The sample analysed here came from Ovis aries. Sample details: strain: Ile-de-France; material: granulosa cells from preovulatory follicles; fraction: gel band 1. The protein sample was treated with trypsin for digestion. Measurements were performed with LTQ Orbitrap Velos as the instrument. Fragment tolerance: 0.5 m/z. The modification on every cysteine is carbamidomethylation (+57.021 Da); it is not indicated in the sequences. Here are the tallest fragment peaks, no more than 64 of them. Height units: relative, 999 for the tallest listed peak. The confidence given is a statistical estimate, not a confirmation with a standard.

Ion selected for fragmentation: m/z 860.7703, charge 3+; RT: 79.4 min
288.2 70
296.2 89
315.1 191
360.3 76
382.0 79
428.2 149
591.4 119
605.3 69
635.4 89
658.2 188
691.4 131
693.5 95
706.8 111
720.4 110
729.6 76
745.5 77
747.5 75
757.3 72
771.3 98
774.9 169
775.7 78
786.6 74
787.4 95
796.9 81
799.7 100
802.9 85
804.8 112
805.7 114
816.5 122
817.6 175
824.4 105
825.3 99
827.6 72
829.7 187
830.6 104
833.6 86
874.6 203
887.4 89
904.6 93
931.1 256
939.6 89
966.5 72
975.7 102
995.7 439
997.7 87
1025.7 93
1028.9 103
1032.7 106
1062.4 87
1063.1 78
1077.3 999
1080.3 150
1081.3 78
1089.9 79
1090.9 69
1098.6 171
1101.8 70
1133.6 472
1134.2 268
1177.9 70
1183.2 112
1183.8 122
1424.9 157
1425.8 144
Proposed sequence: TNVLYELAQYASEPAEQEQLRK
Confidence: very strong, 99%
Runners-up: none in contention
Calculated monoisotopic mass: 2579.2867 Da
Error: +0.9 ppm
Explained intensity: 47%
Bond coverage: 10 of 21
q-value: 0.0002
Species: Ovis aries
Observed mass: 2579.289 Da
Residues the ladder does not order: T1-N2, A11-E13, P14-K22
Matched peaks:
mz,ion
1098.6,y9
693.5,y12(2+)
774.9,y13(2+)
874.6,y15(2+)
931.1,y16(2+)
995.7,y17(2+)
1077.3,y18(2+)
1133.6,y19(2+)
1183.2,y20(2+)
315.1,b3
428.2,b4
591.4,b5
720.4,b6
904.6,b8
1032.7,b9
816.5,b7-17
887.4,b8-17
658.2,y11(2+) or y17-18(3+)